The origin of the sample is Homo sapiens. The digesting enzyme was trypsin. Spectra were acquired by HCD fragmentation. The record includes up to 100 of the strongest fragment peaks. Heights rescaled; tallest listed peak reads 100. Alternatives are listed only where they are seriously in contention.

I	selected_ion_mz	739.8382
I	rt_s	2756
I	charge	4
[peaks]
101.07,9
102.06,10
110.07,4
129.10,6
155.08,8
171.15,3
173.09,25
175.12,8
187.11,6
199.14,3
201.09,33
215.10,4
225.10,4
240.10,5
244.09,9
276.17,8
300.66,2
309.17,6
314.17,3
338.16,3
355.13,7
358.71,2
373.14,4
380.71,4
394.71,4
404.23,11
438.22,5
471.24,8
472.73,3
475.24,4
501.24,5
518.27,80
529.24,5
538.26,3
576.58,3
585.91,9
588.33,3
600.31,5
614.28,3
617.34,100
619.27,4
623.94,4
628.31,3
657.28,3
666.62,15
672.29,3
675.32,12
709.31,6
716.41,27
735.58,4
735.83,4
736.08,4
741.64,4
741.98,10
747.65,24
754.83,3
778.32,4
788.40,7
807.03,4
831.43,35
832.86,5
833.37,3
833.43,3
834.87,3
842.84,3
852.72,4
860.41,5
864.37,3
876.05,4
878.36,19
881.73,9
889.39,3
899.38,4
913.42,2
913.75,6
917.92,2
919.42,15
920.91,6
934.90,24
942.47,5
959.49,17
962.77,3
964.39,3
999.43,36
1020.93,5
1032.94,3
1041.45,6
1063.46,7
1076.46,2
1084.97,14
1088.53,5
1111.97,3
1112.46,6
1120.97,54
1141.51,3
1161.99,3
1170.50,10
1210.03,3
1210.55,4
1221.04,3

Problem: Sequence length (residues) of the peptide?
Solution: 25 residues long.

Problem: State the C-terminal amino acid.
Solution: Arginine, i.e. R.

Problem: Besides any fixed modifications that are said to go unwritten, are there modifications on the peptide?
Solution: Yes. Modification(s): carbamidomethylation on C10 and carbamidomethylation on C15.

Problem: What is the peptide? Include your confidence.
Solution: AEISHHISSC(+57.02)DDRSC(+57.02)IEQDVVNQTR
Estimated confidence: confident, 99%

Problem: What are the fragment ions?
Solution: 101.07 -> imm Q, 102.06 -> imm E, 110.07 -> imm H, 171.15 -> internal-VV-CO, 173.09 -> a2, 175.12 -> y1, 187.11 -> internal-DV-CO, 199.14 -> internal-VV, 201.09 -> b2, 215.10 -> internal-DV, 225.10 -> internal-SH, 244.09 -> internal-QD, 276.17 -> y2, 300.66 -> y5-NH3²⁺, 309.17 -> y5²⁺, 314.17 -> b3, 338.16 -> b6²⁺, 355.13 -> internal-EQD-H2O, 358.71 -> y6²⁺, 373.14 -> internal-EQD, 394.71 -> b7²⁺, 404.23 -> y3, 438.22 -> b8²⁺, 471.24 -> y8-H2O²⁺, 472.73 -> b9-H2O²⁺, 475.24 -> internal-ISHH, 501.24 -> y4-NH3, 518.27 -> y4, 538.26 -> b5, 585.91 -> b15³⁺, 600.31 -> y5-NH3, 617.34 -> y5, 619.27 -> b11²⁺, 666.62 -> b17³⁺, 675.32 -> b6, 709.31 -> b18³⁺, 716.41 -> y6, 735.58 -> p-NH3⁴⁺, 735.83 -> p-NH3⁴⁺ iso1, 736.08 -> p-NH3⁴⁺ iso2, 747.65 -> b19³⁺, 754.83 -> b13²⁺, 788.40 -> b7, 807.03 -> y20³⁺, 831.43 -> y7, 852.72 -> y21³⁺, 860.41 -> y14²⁺, 878.36 -> b15²⁺, 881.73 -> y22³⁺, 917.92 -> y15²⁺, 919.42 -> y23³⁺, 934.90 -> b16²⁺, 942.47 -> y8-NH3, 959.49 -> y8, 999.43 -> b17²⁺, 1032.94 -> y17-NH3²⁺, 1041.45 -> y17²⁺, 1063.46 -> b18²⁺, 1076.46 -> y18-NH3²⁺, 1084.97 -> y18²⁺, 1088.53 -> y9, 1111.97 -> b19-H2O²⁺, 1112.46 -> b19-NH3²⁺, 1120.97 -> b19²⁺, 1141.51 -> y19²⁺, 1161.99 -> b20-NH3²⁺, 1170.50 -> b20²⁺, 1210.03 -> y20²⁺

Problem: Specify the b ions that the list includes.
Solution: b2, b3, b5, b6, b7, b8, b11, b13, b15, b16, b17, b18, b19 and b20.